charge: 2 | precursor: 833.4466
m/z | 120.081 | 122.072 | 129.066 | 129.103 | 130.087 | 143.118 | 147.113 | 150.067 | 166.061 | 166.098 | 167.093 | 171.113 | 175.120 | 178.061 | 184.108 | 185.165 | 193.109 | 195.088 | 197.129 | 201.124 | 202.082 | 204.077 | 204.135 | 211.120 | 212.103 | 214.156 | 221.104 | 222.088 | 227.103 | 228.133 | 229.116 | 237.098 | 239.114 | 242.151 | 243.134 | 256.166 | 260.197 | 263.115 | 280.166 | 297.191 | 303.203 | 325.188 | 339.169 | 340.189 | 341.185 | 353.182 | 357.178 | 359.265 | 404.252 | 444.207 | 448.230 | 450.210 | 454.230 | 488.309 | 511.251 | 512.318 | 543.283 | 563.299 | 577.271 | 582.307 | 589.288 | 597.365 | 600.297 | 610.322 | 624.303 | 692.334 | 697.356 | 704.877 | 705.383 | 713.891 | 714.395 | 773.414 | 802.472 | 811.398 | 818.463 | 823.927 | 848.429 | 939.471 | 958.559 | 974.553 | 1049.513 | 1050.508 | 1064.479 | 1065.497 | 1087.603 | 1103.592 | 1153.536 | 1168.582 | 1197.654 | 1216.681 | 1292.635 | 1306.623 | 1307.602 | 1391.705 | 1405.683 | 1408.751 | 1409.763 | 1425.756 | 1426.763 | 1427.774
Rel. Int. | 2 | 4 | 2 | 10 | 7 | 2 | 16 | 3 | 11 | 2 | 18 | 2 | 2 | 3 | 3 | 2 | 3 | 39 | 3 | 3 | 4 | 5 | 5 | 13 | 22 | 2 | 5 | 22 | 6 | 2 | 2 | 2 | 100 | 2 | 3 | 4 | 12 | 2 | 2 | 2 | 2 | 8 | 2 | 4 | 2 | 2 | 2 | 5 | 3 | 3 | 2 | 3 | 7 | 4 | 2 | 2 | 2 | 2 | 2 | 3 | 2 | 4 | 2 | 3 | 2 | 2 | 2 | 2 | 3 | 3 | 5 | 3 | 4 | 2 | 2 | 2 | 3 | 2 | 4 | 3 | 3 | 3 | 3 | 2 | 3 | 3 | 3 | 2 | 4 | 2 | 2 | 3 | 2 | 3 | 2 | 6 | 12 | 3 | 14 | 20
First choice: no confident match
Neutral mass: 1664.879 Da

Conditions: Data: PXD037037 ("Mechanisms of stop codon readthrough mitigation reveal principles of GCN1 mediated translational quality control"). Species in the dataset: Caenorhabditis elegans and Homo sapiens. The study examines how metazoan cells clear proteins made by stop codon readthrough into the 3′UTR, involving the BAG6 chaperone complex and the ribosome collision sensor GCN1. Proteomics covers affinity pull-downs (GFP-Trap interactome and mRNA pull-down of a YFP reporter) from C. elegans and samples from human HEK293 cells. The digestion used trypsin. The spectra come from Q Exactive HF, and fragmentation was by HCD.